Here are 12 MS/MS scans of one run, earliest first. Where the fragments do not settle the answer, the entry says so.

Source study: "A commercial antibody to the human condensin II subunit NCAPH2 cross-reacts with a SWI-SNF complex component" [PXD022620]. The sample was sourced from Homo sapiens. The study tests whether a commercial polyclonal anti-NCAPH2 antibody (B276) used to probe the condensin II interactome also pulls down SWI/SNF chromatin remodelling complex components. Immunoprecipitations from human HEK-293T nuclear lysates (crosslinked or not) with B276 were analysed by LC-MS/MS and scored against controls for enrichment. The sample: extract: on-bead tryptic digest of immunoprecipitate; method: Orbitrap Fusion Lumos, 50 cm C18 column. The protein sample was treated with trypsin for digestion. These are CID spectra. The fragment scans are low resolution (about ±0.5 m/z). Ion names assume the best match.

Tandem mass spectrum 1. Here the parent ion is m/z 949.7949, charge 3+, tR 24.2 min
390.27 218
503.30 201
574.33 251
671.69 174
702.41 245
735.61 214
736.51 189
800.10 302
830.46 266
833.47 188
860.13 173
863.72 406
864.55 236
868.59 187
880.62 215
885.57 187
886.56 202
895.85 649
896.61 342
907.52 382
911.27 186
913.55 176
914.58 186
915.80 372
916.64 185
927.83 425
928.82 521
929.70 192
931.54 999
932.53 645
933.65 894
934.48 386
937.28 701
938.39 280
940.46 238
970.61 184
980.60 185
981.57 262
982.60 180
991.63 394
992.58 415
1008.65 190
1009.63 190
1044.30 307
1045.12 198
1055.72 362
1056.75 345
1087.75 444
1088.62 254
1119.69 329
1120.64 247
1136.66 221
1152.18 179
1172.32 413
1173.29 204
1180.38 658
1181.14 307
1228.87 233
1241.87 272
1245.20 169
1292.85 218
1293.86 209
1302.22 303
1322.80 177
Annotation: no ion series assigned
ID: none found

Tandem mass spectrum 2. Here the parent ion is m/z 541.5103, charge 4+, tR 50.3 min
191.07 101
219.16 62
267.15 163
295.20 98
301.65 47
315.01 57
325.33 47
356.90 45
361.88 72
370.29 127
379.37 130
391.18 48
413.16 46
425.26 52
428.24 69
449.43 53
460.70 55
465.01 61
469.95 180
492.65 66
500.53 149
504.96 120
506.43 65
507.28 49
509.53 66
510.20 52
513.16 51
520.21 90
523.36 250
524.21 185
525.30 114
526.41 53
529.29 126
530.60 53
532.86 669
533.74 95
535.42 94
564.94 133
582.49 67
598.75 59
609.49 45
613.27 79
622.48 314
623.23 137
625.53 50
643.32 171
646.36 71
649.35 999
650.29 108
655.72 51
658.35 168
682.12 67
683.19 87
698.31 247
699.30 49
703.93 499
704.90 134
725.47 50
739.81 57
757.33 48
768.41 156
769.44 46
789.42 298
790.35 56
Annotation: 500.53 = y8++ | 564.94 = y9++ +E | 622.48 = y10++ +D | 703.93 = y11++ +Y | 469.95 = y11+++ | 649.35 = y16+++ | 698.31 = y17+++ +F | 219.16 = b2+ +AF | 757.33 = b7+ | 379.37 = b7++ | 191.07 = a2+
ID: AFTHTAQYDEAISDYFRK
Confidence in the match: 0.90
Alternatives: none in contention
Chemical formula: C98H139N25O31 | Calculated mass: 2162.0069 Da

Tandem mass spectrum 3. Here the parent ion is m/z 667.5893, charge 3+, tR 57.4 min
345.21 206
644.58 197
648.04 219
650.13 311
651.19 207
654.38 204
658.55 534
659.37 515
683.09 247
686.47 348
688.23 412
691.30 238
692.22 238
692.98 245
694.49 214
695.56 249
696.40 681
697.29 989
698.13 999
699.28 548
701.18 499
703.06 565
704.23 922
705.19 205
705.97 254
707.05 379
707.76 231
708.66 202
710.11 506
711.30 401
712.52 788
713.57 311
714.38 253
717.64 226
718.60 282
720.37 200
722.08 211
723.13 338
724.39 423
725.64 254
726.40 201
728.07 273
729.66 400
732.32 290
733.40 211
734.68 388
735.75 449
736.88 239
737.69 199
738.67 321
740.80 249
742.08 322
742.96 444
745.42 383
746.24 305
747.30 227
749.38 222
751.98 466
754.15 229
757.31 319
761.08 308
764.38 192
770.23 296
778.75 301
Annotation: no ion series assigned
ID: no peptide assigned

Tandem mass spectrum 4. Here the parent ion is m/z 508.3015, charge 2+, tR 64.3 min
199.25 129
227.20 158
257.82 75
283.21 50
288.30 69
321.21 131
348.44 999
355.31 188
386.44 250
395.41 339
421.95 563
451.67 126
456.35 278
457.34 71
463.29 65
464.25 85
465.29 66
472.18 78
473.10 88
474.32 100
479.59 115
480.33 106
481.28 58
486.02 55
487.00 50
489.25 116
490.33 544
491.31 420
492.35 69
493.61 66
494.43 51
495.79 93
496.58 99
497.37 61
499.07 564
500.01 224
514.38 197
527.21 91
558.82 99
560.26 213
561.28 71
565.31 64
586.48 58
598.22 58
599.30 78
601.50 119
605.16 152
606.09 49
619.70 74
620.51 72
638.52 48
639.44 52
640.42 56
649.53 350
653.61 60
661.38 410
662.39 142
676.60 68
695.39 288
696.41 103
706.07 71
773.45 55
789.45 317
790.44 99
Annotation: 288.30 = y2+ +LR | 514.38 = y4+ +PE | 257.82 = y4++ | 661.38 = y5+ +F | 789.45 = y6+ +Q | 395.41 = y6++ | 227.20 = b2+ +LL | 355.31 = b3+ +Q | 599.30 = b5+ +FP | 199.25 = a2+ | 474.32 = a4+ | 499.07 = parent-H2O++ | 662.39 = y5+ 13C | 790.44 = y6+ 13C
ID: LLQFPELR
Confidence in the match: 0.85
Alternatives: none in contention
Chemical formula: C48H78N12O12 | Calculated mass: 1014.5862 Da

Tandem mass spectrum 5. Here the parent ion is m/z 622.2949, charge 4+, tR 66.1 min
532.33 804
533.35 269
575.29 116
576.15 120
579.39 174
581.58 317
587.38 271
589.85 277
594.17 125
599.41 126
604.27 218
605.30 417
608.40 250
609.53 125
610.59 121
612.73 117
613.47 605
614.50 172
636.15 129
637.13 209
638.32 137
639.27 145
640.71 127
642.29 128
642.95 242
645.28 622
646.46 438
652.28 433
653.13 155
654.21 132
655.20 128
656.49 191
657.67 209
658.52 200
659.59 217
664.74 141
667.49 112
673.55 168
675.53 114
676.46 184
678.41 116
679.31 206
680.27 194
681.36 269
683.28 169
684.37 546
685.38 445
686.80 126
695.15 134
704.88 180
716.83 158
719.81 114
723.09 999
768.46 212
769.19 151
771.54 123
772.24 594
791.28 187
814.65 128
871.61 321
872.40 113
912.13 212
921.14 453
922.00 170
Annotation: no ion series assigned
ID: unidentified

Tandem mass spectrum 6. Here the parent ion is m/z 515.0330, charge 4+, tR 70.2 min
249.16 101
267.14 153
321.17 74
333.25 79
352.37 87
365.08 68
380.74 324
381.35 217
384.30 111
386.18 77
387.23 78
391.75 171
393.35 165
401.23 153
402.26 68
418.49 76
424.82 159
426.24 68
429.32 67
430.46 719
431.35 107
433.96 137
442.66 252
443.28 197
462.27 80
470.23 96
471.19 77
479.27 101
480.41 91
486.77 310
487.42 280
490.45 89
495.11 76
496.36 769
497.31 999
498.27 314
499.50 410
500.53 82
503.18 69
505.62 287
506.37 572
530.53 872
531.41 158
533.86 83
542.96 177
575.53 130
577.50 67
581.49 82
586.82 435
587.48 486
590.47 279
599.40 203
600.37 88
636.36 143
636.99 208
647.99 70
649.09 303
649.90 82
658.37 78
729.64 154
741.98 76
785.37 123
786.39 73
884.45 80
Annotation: 333.25 = y3+ +GTR | 462.27 = y4+ +E | 352.37 = y6++ +KL | 380.74 = y7++ +G | 430.46 = y8++ +V | 530.53 = y10++ +SL | 586.82 = y11++ +L | 391.75 = y11+++ | 636.36 = y12++ +V | 424.82 = y12+++ | 729.64 = y14++ +GE | 401.23 = b3+ +RDE | 785.37 = b7+ | 393.35 = b7++ | 884.45 = b8+ +V | 442.66 = b8++ | 499.50 = b9++ +L | 542.96 = b10++ +S | 649.09 = b12++ +LV | 490.45 = b9-H2O++ | 533.86 = b10-H2O++ | 590.47 = b11-H2O++ | 486.77 = y9++ or y14+++ | 575.53 = b16+++ or y5+ | 599.40 = b5+ or b11++ | 786.39 = b7+ 13C
ID: RDEPTGEVLSLVGKLEGTR isolated at M+1
Confidence in the match: 0.90
Alternatives: none in contention
Chemical formula: C87H150N26O31 | Calculated mass: 2055.0960 Da

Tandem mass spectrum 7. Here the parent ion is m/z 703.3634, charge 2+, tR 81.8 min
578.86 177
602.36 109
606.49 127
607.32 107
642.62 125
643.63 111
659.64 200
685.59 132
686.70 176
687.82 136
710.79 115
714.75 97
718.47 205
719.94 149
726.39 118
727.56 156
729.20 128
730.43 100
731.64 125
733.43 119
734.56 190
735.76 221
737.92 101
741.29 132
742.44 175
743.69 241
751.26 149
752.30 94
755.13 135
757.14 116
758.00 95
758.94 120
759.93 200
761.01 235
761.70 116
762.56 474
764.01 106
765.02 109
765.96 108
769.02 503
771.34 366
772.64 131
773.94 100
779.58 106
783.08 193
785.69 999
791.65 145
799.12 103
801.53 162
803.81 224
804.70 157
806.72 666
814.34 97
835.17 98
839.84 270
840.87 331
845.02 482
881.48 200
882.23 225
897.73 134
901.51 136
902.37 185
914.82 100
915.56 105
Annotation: no ion series assigned
ID: unknown

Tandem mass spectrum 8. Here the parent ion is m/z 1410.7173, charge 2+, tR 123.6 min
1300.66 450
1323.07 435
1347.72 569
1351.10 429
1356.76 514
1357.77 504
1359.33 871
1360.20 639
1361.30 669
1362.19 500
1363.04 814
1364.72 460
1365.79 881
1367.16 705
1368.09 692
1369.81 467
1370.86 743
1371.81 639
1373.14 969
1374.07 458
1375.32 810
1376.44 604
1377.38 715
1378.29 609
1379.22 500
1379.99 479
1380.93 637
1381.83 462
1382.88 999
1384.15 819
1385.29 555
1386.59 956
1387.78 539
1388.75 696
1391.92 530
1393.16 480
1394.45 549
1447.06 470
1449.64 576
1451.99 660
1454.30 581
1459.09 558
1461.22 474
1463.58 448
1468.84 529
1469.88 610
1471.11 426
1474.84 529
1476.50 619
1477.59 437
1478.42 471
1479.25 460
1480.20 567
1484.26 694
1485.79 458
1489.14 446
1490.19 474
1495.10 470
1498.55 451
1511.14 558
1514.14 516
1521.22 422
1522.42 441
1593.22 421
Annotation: no ion series assigned
ID: no peptide assigned

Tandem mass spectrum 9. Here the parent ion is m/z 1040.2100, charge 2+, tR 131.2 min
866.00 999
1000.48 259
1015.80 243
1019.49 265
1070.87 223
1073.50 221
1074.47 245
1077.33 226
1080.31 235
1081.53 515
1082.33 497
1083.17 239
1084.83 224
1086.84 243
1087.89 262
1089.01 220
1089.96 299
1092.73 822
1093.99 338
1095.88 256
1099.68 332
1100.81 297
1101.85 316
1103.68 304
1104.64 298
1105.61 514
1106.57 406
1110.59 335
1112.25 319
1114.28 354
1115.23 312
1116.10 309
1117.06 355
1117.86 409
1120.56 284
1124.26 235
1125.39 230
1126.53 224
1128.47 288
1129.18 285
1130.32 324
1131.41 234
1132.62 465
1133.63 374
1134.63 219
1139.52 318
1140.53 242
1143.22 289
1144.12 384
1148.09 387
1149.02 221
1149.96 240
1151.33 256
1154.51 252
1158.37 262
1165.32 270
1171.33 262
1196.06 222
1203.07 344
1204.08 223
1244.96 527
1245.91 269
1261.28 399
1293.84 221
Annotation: no ion series assigned
ID: no confident match

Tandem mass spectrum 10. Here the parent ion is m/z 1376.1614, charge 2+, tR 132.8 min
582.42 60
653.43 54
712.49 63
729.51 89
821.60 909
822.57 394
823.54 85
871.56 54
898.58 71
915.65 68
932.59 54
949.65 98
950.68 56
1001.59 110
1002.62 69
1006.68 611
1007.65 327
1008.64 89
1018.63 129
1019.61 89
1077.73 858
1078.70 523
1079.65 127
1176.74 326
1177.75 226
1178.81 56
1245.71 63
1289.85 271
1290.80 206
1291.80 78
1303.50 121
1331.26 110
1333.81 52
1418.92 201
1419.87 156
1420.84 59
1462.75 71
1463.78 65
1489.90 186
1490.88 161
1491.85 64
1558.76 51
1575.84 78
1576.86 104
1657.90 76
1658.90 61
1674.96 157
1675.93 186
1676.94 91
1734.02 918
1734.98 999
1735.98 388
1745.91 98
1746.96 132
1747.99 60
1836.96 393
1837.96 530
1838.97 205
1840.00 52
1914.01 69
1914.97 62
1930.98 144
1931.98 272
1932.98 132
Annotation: 653.43 = y5+ | 821.60 = y7+ +PA | 949.65 = y8+ +Q | 1006.68 = y9+ +G | 1077.73 = y10+ +A | 1176.74 = y11+ +V | 1289.85 = y12+ +L | 1418.92 = y13+ +E | 1489.90 = y14+ +A | 1734.02 = y16+ +PF | 1836.96 = y17+ +C | 729.51 = b6+ | 915.65 = b7+ +W | 1018.63 = b8+ +C | 1333.81 = b11+ +PFA | 1462.75 = b12+ +E | 1575.84 = b13+ +L | 1674.96 = b14+ +V | 1745.91 = b15+ +A | 1930.98 = b17+ +GQ | 932.59 = y8-NH3+ | 582.42 = b5-H2O+ | 712.49 = b6-NH3+ | 898.58 = b7-NH3+ | 1001.59 = b8-NH3+ | 1245.71 = b10-NH3+ | 1558.76 = b13-NH3+ | 1657.90 = b14-NH3+ | 1914.01 = b17-NH3+ | 822.57 = y7+ 13C | 950.68 = y8+ 13C | 1002.62 = b8-NH3+ 13C | 1007.65 = y9+ 13C | 1019.61 = b8+ 13C | 1078.70 = y10+ 13C | 1177.75 = y11+ 13C | 1290.80 = y12+ 13C | 1419.87 = y13+ 13C | 1463.78 = b12+ 13C | 1490.88 = y14+ 13C | 1658.90 = b14-NH3+ 13C | 1675.93 = b14+ 13C | 1734.98 = y16+ 13C | 1746.96 = b15+ 13C | 1837.96 = y17+ 13C | 1914.97 = b17-NH3+ 13C
ID: FPQLNEWCPFAELVAGQPAFEVCR
Confidence in the match: 0.90
Alternatives: none in contention

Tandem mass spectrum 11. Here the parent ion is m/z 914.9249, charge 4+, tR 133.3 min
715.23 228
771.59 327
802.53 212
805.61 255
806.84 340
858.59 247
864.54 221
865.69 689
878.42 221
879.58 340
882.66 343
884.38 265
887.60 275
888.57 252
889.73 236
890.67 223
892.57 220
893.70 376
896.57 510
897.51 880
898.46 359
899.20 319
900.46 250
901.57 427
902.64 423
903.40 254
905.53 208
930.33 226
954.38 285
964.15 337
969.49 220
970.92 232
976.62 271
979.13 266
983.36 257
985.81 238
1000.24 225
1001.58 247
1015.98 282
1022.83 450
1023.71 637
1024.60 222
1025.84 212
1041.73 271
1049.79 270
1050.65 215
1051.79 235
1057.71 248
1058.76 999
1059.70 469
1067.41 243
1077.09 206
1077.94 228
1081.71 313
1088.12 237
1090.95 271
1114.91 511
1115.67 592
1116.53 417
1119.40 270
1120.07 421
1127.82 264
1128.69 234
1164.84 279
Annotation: 1022.83 = y18++ | 1114.91 = y20++ +LA | 1164.84 = y21++ +V | 806.84 = b17++ | 864.54 = b18++ +D
ID: DSVSGELTLEGGALVLADQGVCCIDEFDKMAEADR
Confidence in the match: 0.90
Alternatives: none in contention

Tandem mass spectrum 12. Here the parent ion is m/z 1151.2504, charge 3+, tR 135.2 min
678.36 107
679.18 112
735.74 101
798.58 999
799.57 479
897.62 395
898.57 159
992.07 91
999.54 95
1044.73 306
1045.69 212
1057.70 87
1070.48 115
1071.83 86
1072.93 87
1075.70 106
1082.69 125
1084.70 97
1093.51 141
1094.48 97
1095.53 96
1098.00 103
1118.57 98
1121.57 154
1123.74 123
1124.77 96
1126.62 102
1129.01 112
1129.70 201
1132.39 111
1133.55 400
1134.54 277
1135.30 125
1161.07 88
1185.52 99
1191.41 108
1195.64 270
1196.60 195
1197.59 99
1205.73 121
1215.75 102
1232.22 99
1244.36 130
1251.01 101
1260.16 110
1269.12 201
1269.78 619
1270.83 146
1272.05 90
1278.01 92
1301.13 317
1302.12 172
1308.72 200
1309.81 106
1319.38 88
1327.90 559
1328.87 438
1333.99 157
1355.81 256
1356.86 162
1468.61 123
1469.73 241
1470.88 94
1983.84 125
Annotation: 798.58 = y8+ | 897.62 = y9+ +V | 1044.73 = y10+ +F | 1355.81 = y13+ +PLT | 735.74 = y14++ +N | 1072.93 = y20++ | 1195.64 = b10+ | 1308.72 = b11+ +L | 992.07 = b17++ | 1327.90 = b23++ | 1468.61 = b26++ +PAI | 799.57 = y8+ 13C | 898.57 = y9+ 13C | 1045.69 = y10+ 13C | 1196.60 = b10+ 13C | 1309.81 = b11+ 13C | 1356.86 = y13+ 13C
ID: LMTPEM[+15.9949]FSEILCDDLDLNPLTFVPAIASAIR
Confidence in the match: 0.50
Alternatives: LM[+15.9949]TPEMFSEILCDDLDLNPLTFVPAIASAIR 0.40
The site of the modification is ambiguous.